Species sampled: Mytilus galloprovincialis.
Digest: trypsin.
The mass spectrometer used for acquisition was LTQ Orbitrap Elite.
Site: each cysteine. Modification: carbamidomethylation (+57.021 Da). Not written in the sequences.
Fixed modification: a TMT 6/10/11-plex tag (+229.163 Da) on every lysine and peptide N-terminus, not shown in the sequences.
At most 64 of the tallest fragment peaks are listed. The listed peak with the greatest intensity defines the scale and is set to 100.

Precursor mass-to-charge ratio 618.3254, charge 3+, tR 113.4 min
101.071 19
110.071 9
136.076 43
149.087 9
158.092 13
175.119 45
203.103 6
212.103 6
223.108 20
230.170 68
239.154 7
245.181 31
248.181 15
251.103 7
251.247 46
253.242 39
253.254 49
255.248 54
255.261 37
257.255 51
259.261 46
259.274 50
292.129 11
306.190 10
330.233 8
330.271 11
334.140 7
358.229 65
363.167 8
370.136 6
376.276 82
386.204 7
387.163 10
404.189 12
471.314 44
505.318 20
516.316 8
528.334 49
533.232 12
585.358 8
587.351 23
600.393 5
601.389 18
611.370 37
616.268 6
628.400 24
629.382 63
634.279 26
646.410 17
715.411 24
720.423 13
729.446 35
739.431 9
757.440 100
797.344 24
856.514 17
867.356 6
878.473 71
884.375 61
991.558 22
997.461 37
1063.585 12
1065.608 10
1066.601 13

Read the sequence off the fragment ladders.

The neutral mass of the precursor (m/z 618.3254, 3+) is 1851.954 Da.

The y series goes from the C-terminus, and its starting value is water plus a proton (19.018):
y1 175.119: +156.101 = R
y3 404.189: +229.070 = a gap, perhaps D + N
y4 533.232: +129.043 = E
y5 634.279: +101.047 = T
y6 797.344: +163.065 = Y
y7 884.375: +87.031 = S
y8 997.461: +113.086 = L/I
Spacing between the final y ion and MH+: 855.50 = a stretch of undetermined residues

b series, reading in from the N-terminus, initial value a proton (1.007):
b1 358.229: +357.222 = Q with the terminal +229.16
b2 471.314: +113.085 = L/I
b3 528.334: +57.020 = G
b4 629.382: +101.048 = T
b5 757.440: +128.058 = Q
b6 856.514: +99.074 = V

Together the steps give QLGTQVLSYTE[229.070 Da]R, with each open stretch written as its mass. I and L are not distinguished.

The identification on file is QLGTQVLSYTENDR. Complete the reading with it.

- ND: calculated 229.070, observed 229.070
Total: 1851.953 Da calculated, 1851.954 Da from the precursor.

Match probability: 99%
Ion assignments: imm. Q = 101.071, imm. Y = 136.076, y1-NH3 = 158.092, y1 = 175.119, SY-CO internal = 223.108, cleaved tag = 230.170, SY internal = 251.103, a1 = 330.233, b1 = 358.229, GTQV internal = 386.204, y3-NH3 = 387.163, y3 = 404.189, b2 = 471.314, b3 = 528.334, y4 = 533.232, a4 = 601.389, b4-H2O = 611.370, y5-H2O = 616.268, b4 = 629.382, y5 = 634.279, a5 = 729.446, b5-H2O = 739.431, b5 = 757.440, y6 = 797.344, b6 = 856.514, y7-NH3 = 867.356, y7 = 884.375, y8 = 997.461